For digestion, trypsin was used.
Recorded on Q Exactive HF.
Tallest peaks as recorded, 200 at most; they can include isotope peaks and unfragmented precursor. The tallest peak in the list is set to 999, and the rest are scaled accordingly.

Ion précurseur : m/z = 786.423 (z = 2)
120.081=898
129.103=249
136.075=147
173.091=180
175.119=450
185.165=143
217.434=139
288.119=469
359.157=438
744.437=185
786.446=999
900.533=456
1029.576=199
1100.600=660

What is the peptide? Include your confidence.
{"TADAIAEGVAIATAAAR": "secure"}

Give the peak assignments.
| m/z | ion |
|---|---|
| 175.119 | y1 |
| 744.437 | y8 |
| 900.533 | y10 |
| 1029.576 | y11 |
| 1100.600 | y12 |
| 173.091 | b2 |
| 288.119 | b3 |
| 359.157 | b4 |

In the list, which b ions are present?
b2, b3 and b4.

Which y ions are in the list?
y1, y8, y10, y11 and y12.

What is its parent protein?
Asparagine synthase (MLI01_29660, A0A4Y4B8D4, Microbacterium maritypicum), residues 6 to 22; number of other genes with the same peptide: 1.

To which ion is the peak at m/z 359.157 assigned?
The peak at m/z 359.157 comes from b4, that is, the first 4 residues (TADA), charge 1+.